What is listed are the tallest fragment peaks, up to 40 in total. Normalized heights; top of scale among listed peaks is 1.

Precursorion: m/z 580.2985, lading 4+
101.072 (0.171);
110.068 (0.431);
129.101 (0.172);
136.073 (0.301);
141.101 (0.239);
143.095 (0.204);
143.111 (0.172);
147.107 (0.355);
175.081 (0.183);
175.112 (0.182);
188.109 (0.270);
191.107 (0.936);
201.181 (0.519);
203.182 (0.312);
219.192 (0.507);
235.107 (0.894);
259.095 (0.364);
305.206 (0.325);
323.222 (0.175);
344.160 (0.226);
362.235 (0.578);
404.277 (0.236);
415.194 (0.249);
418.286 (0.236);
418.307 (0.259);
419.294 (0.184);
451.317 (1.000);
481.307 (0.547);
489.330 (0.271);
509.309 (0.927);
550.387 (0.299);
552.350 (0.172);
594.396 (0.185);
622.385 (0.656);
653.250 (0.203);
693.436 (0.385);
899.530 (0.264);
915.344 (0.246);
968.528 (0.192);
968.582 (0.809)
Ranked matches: {"DFGEEHEAYNVVLQHVK[iTRAQ8plex]": "possible"}
Precursor neutral mass: 2317.165 Da
Assigned peaks: 451.32 is y1 +K[iTRAQ8plex] | 550.39 is y2 +V | 915.34 is b8 | 235.11 is a2 | 101.07 is immonium Q | 110.07 is immonium H | 136.07 is immonium Y

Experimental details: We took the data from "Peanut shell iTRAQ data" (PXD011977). The material is from Arachis hypogaea. The sample: run type: fraction series; material: shell; extract: high-pH reversed-phase peptide fraction; itraq channels: mixed treatment conditions. Cleavage enzyme: trypsin. Instrument of acquisition: TripleTOF 5600.